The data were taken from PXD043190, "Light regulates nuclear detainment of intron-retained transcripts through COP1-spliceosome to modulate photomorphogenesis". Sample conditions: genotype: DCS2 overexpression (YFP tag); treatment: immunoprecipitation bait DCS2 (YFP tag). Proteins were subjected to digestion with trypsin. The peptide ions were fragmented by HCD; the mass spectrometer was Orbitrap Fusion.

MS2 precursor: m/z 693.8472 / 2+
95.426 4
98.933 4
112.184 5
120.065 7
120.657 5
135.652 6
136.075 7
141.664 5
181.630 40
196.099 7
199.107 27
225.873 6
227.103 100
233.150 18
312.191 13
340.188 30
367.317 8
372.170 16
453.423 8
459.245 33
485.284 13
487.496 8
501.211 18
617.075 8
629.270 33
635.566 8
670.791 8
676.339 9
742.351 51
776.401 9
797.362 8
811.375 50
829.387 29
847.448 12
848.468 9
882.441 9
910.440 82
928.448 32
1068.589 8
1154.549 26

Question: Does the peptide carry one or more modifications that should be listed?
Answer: No.

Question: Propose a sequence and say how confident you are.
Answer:
- AYHEQLSVPEIT (confidence 0.99)

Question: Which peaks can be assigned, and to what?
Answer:
  120.065 y1
  136.075 Y immonium
  199.107 PE-CO internal
  227.103 PE internal
  233.150 y2
  340.188 PEI internal
  372.170 b3
  459.245 y4
  501.211 b4
  629.270 b5
  742.351 b6
  811.375 b7-H2O
  829.387 b7
  910.440 b8-H2O
  928.448 b8
  1154.549 b10

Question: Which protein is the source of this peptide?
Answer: Tubulin alpha-5 chain (TUBA5, B9DHQ0), residues 281 to 292 (shared; other genes: 1).

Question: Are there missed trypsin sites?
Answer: No.

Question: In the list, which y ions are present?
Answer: y1, y2 and y4.

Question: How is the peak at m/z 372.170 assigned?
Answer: m/z 372.170 is identified as b3, representing the first 3 residues (AYH), charge 1+.